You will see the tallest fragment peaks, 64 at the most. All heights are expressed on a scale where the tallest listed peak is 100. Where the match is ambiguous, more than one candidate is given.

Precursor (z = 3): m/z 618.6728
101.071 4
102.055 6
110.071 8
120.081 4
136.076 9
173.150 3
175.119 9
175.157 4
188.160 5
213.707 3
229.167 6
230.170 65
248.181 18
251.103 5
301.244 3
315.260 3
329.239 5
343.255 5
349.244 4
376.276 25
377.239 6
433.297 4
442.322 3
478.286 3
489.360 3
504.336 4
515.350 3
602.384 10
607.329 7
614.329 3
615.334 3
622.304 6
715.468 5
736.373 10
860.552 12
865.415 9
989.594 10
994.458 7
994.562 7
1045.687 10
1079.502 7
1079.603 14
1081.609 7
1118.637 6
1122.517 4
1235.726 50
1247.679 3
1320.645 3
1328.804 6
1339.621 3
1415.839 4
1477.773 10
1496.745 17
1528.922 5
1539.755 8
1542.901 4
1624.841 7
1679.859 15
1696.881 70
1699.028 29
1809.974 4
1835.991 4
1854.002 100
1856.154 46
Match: (+229.16)-FTEEEEQLSRK(+229.16) (confidence 99%)
Mods: a TMT 6/10/11-plex tag on the N-terminus and a TMT 6/10/11-plex tag on K11
Elemental formula: C75[13C]8H134N18[15N]2O27
Matched intensity: 42%
Bonds covered: 8 of 10
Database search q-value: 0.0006
Protein: Cocaine esterase (CES2, O00748)
Location: 476-486
Observed mass: 1852.997 Da
Order not fixed by the main ion series: L8-R10
Ions assigned: y1 (376.276), y5 (860.552), y6 (989.594), y7 (1118.637), y8 (1247.679), y10 (1477.773), b1 (377.239), b2 (478.286), b3 (607.329), b4 (736.373), b5 (865.415), b6 (994.458), b7 (1122.517), y2-NH3 (515.350), y3-NH3 (602.384), y4-NH3 (715.468), y8-H2O++ (615.334), a1 (349.244), precursor (1854.002), Q immonium (101.071), E immonium (102.055), F immonium (120.081), whole tag (230.170)

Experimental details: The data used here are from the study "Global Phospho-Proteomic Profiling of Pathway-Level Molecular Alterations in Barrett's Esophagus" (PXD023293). The sample is from Homo sapiens. Sample conditions: material: esophageal biopsy; multiplexed: Barrett's esophagus, paired adjacent normal and non-Barrett's control biopsies. The peptides result from digestion with trypsin. Which instrument? Q Exactive HF-X. The peak lists were processed by MaxQuant, which moves fragments of known charge to their 1+ m/z.